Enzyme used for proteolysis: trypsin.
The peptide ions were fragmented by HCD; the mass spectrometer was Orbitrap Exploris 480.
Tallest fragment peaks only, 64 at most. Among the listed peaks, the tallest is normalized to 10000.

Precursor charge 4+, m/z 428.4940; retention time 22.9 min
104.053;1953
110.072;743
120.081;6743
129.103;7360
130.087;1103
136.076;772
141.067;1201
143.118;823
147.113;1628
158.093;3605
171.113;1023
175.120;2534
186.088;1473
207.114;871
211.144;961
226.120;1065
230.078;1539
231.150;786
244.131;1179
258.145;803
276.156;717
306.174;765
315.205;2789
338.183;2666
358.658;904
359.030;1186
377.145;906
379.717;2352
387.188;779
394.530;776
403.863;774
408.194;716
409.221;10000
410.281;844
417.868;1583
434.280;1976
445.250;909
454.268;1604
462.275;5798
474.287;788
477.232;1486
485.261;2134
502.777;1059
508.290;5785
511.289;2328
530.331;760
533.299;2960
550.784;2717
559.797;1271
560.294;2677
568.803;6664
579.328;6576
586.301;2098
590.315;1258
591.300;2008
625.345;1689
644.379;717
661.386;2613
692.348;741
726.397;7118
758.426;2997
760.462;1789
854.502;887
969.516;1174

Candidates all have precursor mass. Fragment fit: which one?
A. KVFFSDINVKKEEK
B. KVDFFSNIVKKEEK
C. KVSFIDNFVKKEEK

Chosen: C (KVSFIDNFVKKEEK). How many b and y ions does each candidate match? 5 for A, 5 for B and 11 for C.

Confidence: 0.99
Labelled peaks: immonium F = 120.081, y1-H2O = 129.103, y1-NH3 = 130.087, y1 = 147.113, b2-NH3 = 211.144, y2-H2O = 258.145, y2 = 276.156, b3 = 315.205, internal DNF = 377.145, y3-H2O = 387.188, a4 = 434.280, b4-NH3 = 445.250, y7^2+ = 454.268, b4 = 462.275, y8-NH3^2+ = 502.777, y8^2+ = 511.289, y4 = 533.299, y9-H2O^2+ = 559.797, y9-NH3^2+ = 560.294, y9^2+ = 568.803, y10^2+ = 625.345, y5 = 661.386, y6 = 760.462
Probably co-isolated: NAMDKFAVAYR [z=3] - y1 = 175.120, b2 = 186.088, y2 = 338.183, y3 = 409.221, y4 = 508.290, y5 = 579.328, y6 = 726.397, y8 = 969.516